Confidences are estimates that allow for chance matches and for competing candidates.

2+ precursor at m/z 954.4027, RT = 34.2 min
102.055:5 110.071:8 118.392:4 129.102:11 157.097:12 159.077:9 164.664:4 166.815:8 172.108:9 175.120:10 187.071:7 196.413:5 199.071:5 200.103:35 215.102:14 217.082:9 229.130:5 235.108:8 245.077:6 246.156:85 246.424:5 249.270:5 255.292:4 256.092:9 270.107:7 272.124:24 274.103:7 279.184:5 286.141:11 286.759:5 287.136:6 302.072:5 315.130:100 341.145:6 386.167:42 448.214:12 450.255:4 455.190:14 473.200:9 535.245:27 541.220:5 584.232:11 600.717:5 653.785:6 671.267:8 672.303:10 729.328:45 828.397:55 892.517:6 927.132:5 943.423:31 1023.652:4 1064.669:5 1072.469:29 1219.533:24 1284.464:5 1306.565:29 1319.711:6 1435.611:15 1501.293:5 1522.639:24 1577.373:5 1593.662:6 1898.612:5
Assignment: (carb)-GVDASESFEDVGHSSDAR (secure)
Chemical formula: C76H114N24O34
Matched intensity: 86%
Source protein: Cytochrome b5 type B (CYB5B, O43169)
Neutral mass: 1906.791 Da
Identified fragments:
| m/z | ion |
|---|---|
| 315.130 | b3+ |
| 246.156 | y2+ |
| 828.397 | y8+ |
| 729.328 | y7+ |
| 386.167 | b4+ |
| 200.103 | b2+ |
| 943.423 | y9+ |
| 1306.565 | y12+ |
| 1072.469 | y10+ |
| 535.245 | y5+ |
| 1219.533 | y11+ |
| 272.124 | int. DVG |
| 1522.639 | y14+ |
| 1435.611 | y13+ |
| 455.190 | b5-H2O+ |
| 215.102 | int. VD |
| 448.214 | y4+ |
| 157.097 | int. VG |
| 129.102 | int. VG-CO |
| 584.232 | b6-H2O+ |
| 286.141 | int. VDA |
| 672.303 | y6+ |
| 175.120 | y1+ |
| 473.200 | b5+ |
| 217.082 | int. SE |
| 159.077 | int. AS |
| 172.108 | a2+ |
| 256.092 | int. DAS-H2O |
| 235.108 | int. SF |
| 110.071 | immonium H |
| 671.267 | b7-H2O+ |
| 187.071 | int. DA |
| 274.103 | int. DAS |
| 245.077 | int. ED |
| 287.136 | a3+ |
| 653.785 | y12++ |
| 102.055 | immonium E |
| 199.071 | int. SE-H2O |
| 229.130 | y2-NH3+ |

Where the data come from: Derived from Homo sapiens. Sample conditions: clinical group: histologically normal; time: adult; material: adrenal gland; extract: basic reversed-phase peptide fractionation; method: basic reversed-phase fractionation, LTQ Orbitrap Velos; fraction: 27. Fragmented using HCD.